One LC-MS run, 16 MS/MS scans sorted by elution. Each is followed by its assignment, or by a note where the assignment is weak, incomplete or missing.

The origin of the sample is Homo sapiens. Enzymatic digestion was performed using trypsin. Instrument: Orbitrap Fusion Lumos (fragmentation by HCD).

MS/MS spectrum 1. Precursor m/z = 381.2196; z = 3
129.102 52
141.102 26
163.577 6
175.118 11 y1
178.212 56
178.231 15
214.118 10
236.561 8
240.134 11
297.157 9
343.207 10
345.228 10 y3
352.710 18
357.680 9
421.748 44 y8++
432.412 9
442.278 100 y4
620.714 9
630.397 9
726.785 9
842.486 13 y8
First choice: GK(gg)SGQKPGLR 90%
Error: +0.5 ppm
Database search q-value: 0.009

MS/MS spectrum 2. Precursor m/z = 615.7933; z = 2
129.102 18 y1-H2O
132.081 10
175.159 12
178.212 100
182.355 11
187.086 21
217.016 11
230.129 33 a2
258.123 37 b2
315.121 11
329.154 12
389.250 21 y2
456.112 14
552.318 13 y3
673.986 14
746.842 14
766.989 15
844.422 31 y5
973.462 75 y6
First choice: AWEEYYK(gg)K 95%
Error: +0.3 ppm
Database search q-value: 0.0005

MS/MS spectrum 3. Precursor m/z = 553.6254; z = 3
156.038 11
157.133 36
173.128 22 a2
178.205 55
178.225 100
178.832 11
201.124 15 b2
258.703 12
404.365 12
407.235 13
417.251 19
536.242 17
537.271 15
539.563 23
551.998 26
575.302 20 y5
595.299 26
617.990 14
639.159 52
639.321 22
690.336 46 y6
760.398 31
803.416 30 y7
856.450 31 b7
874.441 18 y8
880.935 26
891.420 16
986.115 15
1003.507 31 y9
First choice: LSNK(gg)VEAIDVEEAK 90%
Error: +1.3 ppm
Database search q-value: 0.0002

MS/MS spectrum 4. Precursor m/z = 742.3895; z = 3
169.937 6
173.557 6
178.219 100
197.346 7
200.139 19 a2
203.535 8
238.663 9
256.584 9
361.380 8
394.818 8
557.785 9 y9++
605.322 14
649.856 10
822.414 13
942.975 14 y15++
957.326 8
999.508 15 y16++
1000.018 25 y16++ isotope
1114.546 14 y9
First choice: NILK(gg)QGIETPEDQNDLRK 60%

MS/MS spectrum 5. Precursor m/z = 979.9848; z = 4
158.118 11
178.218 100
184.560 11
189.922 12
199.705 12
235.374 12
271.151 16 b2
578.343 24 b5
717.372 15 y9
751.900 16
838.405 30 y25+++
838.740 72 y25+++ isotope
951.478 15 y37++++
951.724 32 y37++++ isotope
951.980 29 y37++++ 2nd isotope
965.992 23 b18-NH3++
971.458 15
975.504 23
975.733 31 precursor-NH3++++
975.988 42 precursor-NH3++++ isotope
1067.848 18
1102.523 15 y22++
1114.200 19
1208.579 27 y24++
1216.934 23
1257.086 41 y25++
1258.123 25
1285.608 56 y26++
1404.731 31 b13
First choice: NRPPLPAGTNSK(gg)GPPDFSSDEEREPTPVLGSGAAAAGR 60%

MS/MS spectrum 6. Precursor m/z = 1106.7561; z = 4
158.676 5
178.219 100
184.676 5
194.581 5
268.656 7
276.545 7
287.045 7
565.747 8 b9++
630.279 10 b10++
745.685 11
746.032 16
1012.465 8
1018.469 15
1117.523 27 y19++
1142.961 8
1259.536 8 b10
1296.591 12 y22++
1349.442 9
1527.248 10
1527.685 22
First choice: (ac)-MNQTDKNQQEIPSYLNDEPPEGSMK(gg)DHPQQQPGMLSR 60%

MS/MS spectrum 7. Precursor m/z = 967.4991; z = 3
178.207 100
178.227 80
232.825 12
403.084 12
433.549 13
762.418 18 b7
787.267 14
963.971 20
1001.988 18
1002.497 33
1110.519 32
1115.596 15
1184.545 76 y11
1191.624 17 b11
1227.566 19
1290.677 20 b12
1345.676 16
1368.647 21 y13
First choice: HNINIGITNVDVK(gg)AIPADSPTDQEPK 60%

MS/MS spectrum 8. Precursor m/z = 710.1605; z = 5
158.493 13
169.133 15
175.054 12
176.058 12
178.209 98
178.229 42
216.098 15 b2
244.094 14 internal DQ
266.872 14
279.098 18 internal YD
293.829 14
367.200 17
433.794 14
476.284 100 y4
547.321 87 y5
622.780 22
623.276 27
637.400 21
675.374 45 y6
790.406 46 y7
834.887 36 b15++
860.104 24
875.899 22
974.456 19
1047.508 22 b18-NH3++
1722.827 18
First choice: QSPVDIDTHTAKYDPSLK(gg)PLSVSYDQATSLR 35%; else QSPVDIDTHTAK(gg)YDPSLKPLSVSYDQATSLR 25%

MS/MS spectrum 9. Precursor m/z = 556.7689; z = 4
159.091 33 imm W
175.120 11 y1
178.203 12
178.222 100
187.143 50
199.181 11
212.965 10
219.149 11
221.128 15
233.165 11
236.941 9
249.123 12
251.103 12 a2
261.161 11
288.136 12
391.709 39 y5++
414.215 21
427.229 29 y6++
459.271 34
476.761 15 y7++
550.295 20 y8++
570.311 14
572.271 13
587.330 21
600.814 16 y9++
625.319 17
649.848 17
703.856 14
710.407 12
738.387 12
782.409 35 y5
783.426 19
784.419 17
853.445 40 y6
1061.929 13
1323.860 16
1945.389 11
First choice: YDVETETWTFVAPMK(gg)HR 90%
Error: +2.1 ppm
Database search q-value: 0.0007

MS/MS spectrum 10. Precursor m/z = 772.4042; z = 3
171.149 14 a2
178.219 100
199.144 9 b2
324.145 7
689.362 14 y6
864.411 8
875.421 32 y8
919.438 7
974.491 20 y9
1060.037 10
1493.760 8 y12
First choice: VVNGPEILNK(gg)YVGESEANIR 90%
Error: -0.4 ppm
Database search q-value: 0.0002

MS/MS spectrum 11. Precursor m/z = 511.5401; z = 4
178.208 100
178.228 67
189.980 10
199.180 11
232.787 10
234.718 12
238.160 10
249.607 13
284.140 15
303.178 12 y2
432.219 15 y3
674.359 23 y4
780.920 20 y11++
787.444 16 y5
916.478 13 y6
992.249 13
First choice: GALLKPWLFTEIK(gg)EQR 90%
Error: -0.0 ppm
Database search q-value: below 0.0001

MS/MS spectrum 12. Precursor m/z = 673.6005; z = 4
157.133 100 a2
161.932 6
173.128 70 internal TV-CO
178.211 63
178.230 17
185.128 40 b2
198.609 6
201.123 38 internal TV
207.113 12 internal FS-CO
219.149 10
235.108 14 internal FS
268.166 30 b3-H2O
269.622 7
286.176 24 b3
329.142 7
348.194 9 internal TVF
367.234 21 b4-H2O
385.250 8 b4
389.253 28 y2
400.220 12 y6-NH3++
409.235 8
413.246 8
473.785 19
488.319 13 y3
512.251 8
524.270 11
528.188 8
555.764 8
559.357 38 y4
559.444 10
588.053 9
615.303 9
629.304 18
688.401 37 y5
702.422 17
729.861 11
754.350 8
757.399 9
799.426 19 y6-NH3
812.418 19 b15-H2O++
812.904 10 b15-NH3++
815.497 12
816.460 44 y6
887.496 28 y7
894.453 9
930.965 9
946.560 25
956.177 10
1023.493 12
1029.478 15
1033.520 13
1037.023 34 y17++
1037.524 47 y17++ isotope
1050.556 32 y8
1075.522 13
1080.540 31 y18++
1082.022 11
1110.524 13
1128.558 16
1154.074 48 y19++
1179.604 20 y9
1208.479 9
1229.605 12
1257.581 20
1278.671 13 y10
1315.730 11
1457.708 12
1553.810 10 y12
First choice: AITVFSPDGHLFQVEYAQEAVK(gg)K 98%
Error: +0.9 ppm
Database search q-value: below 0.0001

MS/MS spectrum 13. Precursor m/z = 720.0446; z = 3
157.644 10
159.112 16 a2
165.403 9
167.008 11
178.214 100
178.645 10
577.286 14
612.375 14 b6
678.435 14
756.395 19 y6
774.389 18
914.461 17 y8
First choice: SVQALIK(gg)DFQGTPTFTYK 60%

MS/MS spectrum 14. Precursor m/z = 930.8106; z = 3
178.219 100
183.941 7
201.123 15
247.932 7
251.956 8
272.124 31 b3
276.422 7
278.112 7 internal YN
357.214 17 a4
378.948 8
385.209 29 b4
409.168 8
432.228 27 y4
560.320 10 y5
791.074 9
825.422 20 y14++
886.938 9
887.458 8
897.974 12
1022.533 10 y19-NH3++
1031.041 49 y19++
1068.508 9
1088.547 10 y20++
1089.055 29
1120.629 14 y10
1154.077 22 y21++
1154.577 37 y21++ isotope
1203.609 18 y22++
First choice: GVDIVMDPLGGSDTAK(gg)GYNLLKPMGK 90%
Error: +0.3 ppm
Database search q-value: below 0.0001

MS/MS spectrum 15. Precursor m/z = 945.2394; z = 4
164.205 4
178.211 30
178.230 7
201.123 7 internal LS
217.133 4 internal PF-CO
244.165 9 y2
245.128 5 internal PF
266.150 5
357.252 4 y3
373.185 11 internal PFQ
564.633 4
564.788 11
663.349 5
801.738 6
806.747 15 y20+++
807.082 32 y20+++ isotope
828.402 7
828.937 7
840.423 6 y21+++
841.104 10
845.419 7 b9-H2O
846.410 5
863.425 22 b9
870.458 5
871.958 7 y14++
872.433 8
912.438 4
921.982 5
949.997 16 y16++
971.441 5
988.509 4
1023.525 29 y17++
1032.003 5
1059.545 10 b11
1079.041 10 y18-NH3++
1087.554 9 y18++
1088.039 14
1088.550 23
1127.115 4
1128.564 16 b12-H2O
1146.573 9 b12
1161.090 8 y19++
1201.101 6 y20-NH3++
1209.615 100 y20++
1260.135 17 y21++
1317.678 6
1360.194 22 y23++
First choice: FGLSSGLSNPVSLTPFQFGVSNLGQEEKK(gg)EELPK 45%; else FGLSSGLSNPVSLTPFQFGVSNLGQEEK(gg)KEELPK 45%

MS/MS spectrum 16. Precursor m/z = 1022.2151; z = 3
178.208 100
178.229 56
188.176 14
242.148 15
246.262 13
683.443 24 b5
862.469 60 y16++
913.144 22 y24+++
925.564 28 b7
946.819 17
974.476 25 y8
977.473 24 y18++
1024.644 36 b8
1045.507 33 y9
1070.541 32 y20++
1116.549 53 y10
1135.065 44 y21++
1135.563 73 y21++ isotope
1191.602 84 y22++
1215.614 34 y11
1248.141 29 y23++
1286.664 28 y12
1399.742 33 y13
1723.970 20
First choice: ILTK(gg)LLEVSDDPQVLAVAAHDVGEYVR 99%
Error: -0.2 ppm
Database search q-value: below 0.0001